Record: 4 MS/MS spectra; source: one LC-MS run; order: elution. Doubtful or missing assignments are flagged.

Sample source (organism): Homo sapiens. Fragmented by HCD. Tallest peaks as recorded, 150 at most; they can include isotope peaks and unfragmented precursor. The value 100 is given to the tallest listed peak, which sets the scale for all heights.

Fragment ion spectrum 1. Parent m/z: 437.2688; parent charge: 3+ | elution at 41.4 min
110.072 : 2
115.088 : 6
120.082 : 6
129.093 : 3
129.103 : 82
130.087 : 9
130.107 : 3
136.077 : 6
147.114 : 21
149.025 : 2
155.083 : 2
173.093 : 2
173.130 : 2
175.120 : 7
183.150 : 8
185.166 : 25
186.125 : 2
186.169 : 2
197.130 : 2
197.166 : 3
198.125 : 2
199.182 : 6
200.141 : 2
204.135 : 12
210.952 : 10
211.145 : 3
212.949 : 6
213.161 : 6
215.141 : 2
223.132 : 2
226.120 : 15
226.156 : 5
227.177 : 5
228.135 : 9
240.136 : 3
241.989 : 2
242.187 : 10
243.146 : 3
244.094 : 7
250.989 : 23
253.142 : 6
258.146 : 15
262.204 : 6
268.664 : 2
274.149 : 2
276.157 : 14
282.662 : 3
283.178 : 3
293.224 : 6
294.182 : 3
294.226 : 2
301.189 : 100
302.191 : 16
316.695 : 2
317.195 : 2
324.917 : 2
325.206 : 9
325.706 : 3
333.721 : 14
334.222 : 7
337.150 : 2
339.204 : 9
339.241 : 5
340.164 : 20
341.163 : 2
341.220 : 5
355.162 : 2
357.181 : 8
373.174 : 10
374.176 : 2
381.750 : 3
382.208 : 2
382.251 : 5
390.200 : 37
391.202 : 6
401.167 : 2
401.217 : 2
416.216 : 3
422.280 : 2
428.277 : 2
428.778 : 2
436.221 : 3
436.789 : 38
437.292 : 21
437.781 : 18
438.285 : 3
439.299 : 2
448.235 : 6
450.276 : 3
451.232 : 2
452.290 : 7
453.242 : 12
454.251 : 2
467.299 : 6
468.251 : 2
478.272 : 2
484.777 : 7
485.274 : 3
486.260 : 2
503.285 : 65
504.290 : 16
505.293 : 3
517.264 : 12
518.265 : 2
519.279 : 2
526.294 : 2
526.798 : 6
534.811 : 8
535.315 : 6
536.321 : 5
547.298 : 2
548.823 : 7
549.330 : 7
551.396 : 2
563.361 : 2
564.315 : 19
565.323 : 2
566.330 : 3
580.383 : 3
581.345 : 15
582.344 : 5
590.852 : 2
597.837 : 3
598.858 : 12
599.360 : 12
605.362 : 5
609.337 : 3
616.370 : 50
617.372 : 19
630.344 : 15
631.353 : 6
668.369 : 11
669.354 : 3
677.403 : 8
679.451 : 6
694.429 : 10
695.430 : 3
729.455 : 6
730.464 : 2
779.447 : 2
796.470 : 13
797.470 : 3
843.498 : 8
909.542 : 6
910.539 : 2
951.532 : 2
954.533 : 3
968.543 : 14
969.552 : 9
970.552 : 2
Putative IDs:
1. LKPQNLLINEK, probability 99%
PTMs: none | Cleavages seen: 10 of 10 | Order taken from the database: none
Identified fragments:
- y1, 147.114
- y2, 276.157
- y3, 390.200
- y4, 503.285
- y5, 616.370
- y6, 729.455
- y7, 843.498
- y9 2+, 534.811
- y10 2+, 598.858
- b2, 242.187
- b3, 339.241
- b4, 467.299
- b5, 581.345
- b6, 694.429
- y1-H2O, 129.103
- y1-NH3, 130.087
- y2-H2O, 258.146
- y3-NH3, 373.174
- y4-H2O, 485.274
- y4-NH3, 486.260
- y8-NH3, 954.533
- y9-NH3 2+, 526.294
- b4-NH3, 450.276
- b5-NH3, 564.315
- b5-NH3 2+, 282.662
- b6-NH3, 677.403
- b6-NH3 2+, 339.204
- b8-NH3 2+, 452.290
- int. PQN, 340.164
- int. NLL, 341.220
- int. INE, 357.181
- int. PQNLL, 566.330
- y1-H2O M+1, 130.107
- y3-NH3 M+1, 374.176
- y3 M+1, 391.202
- y4 M+1, 504.290
- y4 M+2, 505.293
- y9 2+ M+1, 535.315
- b5-NH3 M+1, 565.323
- b5 M+1, 582.344
- y10 2+ M+1, 599.360
- y5 M+1, 617.372
- b6 M+1, 695.430
- y6 M+1, 730.464

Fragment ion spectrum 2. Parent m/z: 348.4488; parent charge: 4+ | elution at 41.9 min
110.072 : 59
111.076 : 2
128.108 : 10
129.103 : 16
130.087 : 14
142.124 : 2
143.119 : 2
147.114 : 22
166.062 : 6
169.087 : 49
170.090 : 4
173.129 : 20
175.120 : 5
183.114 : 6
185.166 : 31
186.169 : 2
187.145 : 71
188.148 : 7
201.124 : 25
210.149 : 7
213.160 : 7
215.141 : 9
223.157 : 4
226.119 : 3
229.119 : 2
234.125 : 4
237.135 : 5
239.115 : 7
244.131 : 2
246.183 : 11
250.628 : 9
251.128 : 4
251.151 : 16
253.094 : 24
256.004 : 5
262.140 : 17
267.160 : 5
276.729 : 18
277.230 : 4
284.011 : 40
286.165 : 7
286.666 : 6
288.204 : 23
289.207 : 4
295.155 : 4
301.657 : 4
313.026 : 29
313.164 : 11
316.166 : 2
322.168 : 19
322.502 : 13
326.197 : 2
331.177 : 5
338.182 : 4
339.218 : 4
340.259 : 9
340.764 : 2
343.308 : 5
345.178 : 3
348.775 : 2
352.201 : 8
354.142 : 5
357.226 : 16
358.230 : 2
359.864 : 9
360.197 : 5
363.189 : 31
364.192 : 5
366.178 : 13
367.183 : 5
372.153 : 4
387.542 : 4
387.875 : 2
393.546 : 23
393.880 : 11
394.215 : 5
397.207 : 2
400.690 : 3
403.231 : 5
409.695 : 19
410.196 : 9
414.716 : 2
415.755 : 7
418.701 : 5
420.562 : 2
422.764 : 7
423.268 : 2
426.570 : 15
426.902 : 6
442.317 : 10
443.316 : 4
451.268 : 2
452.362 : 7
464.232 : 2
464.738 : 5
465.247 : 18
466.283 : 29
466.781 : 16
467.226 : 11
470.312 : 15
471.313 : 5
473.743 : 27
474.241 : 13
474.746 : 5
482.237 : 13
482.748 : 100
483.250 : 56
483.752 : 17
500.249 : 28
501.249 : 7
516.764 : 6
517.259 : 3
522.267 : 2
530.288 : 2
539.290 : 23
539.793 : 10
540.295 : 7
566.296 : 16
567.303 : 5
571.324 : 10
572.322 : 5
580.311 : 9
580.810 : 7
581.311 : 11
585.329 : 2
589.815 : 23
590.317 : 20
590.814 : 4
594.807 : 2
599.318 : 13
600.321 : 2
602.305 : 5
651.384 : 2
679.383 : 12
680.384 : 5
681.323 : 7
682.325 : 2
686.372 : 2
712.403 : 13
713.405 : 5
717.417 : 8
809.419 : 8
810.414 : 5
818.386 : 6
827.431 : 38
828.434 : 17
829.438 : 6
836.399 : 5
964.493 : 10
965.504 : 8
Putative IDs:
1. IVTLHDIVHTDK, probability 99%
PTMs: none | Cleavages seen: 11 of 11 | Order taken from the database: none
Identified fragments:
- y1, 147.114
- y2, 262.140
- y3, 363.189
- y4, 500.249
- y4 2+, 250.628
- y5, 599.318
- y6, 712.403
- y7, 827.431
- y8, 964.493
- y8 2+, 482.748
- y8 3+, 322.168
- y9 2+, 539.290
- y9 3+, 359.864
- y10 2+, 589.815
- y10 3+, 393.546
- y11 3+, 426.570
- b2, 213.160
- b6, 679.383
- y1-H2O, 129.103
- y1-NH3, 130.087
- y2-H2O, 244.131
- y3-H2O, 345.178
- y4-H2O, 482.237
- y5-H2O, 581.311
- y7-H2O, 809.419
- y8-H2O 2+, 473.743
- y9-H2O 2+, 530.288
- a2, 185.166
- a6, 651.384
- int. VT-CO, 173.129
- int. VT-H2O, 183.114
- int. TL-CO, 187.145
- int. VT, 201.124
- int. TL, 215.141
- int. LH-CO, 223.157
- int. DI, 229.119
- int. VH, 237.135
- int. HT, 239.115
- int. LH, 251.151
- int. HD, 253.094
- int. VHT, 338.182
- int. TLH, 352.201
- int. HTD, 354.142
- int. LHD, 366.178
- int. VTLH, 451.268
- int. HDIV, 465.247
- int. TLHD, 467.226
- imm(H), 110.072
- imm(H) M+1, 111.076
- a2 M+1, 186.169
- int. TL-CO M+1, 188.148
- y4 2+ M+1, 251.128
- y8 3+ M+1, 322.502
- y9 3+ M+1, 360.197
- y3 M+1, 364.192
- int. LHD M+1, 367.183
- y10 3+ M+1, 393.880
- y10 3+ M+2, 394.215
- y11 3+ M+1, 426.902
- y8-H2O 2+ M+1, 474.241
- y8-H2O 2+ M+2, 474.746
- y8 2+ M+1, 483.250
- y8 2+ M+2, 483.752
- y4 M+1, 501.249
- y9 2+ M+1, 539.793
- y9 2+ M+2, 540.295
- y10 2+ M+1, 590.317
- y10 2+ M+2, 590.814
- y5 M+1, 600.321
- b6 M+1, 680.384
- y6 M+1, 713.405
- y7 M+1, 828.434
- y7 M+2, 829.438
- y8 M+1, 965.504

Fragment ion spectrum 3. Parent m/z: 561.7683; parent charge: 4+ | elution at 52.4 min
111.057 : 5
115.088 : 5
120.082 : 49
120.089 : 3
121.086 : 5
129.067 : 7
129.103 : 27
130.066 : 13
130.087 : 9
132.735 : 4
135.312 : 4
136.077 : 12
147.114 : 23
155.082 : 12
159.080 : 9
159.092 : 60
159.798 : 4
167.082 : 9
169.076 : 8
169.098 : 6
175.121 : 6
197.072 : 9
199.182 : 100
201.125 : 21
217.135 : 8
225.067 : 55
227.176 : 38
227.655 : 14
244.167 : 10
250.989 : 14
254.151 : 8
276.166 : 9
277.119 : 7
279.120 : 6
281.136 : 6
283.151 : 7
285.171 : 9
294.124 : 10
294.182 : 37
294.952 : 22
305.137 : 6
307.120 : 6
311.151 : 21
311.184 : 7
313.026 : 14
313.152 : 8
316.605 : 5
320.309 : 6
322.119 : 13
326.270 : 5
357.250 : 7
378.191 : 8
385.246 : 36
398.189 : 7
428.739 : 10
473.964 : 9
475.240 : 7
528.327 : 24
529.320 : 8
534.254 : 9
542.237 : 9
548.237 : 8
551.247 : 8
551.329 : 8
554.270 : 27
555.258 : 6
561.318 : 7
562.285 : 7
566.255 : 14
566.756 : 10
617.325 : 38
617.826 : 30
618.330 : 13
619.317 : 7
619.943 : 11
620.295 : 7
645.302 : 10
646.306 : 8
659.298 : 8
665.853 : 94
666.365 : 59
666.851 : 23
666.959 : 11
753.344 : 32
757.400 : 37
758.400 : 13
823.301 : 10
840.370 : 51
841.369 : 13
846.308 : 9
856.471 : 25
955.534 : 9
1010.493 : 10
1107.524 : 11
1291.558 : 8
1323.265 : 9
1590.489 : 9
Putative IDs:
1. QSDMKHWPFMVVNDAGRPK selected as M+1, probability 50%
2. Q[+0.9840]SDMKHWPFMVVNDAGRPK, probability 40%
The 1 Da shift has two readings: isotope or deamidation.
Identified fragments for the leading candidate:
- y1, 147.114
- y2, 244.167
- y5, 528.327
- y7, 757.400
- y8, 856.471
- y8 2+, 428.739
- y9, 955.534
- y11 2+, 617.325
- y12 2+, 665.853
- b7 3+, 305.137
- b13 3+, 534.254
- y1-H2O, 129.103
- y1-NH3, 130.087
- int. AGR, 285.171
- int. GRP, 311.184
- int. PFMV, 475.240
- imm(F), 120.082
- imm(W), 159.092
- imm(F) M+1, 121.086
- y11 2+ M+1, 617.826
- y11 2+ M+2, 618.330
- y7 M+1, 758.400

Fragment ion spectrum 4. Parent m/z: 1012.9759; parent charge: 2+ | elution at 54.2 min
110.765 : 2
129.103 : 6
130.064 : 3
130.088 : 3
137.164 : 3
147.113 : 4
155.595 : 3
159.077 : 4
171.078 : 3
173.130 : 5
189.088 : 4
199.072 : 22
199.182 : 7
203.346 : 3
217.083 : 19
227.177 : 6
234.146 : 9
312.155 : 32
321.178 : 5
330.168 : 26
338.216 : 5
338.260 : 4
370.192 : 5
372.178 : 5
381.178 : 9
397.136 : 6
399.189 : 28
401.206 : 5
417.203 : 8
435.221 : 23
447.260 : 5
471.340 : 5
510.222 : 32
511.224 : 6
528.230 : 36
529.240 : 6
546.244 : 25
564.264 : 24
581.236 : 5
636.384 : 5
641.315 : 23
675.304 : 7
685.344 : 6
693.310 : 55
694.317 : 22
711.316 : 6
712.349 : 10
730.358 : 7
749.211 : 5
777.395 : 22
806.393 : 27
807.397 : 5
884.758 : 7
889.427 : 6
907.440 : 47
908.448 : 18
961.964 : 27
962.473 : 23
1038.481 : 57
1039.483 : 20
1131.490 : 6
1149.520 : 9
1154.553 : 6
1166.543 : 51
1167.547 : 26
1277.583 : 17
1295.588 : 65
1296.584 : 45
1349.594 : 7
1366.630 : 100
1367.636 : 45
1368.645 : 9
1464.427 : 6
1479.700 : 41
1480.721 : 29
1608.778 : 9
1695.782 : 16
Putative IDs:
1. ESLSELAEQMTIEENSSK, probability 99%
PTMs: none | Cleavages seen: 16 of 17 | Order taken from the database: E1-S2
Identified fragments:
- y1, 147.113
- y2, 234.146
- y3, 321.178
- y4, 435.221
- y5, 564.264
- y6, 693.310
- y7, 806.393
- y8, 907.440
- y9, 1038.481
- y10, 1166.543
- y11, 1295.588
- y12, 1366.630
- y13, 1479.700
- y15, 1695.782
- b2, 217.083
- b3, 330.168
- b4, 417.203
- b5, 546.244
- y1-H2O, 129.103
- y1-NH3, 130.088
- y6-H2O, 675.304
- y8-H2O, 889.427
- y10-NH3, 1149.520
- y11-H2O, 1277.583
- y12-NH3, 1349.594
- b2-H2O, 199.072
- b3-H2O, 312.155
- b4-H2O, 399.189
- b5-H2O, 528.230
- b6-H2O, 641.315
- b7-H2O, 712.349
- a2, 189.088
- int. IEE, 372.178
- int. SELA, 401.206
- y6 M+1, 694.317
- y7 M+1, 807.397
- y8 M+1, 908.448
- y9 M+1, 1039.483
- y10 M+1, 1167.547
- y11 M+1, 1296.584
- y12 M+1, 1367.636
- y12 M+2, 1368.645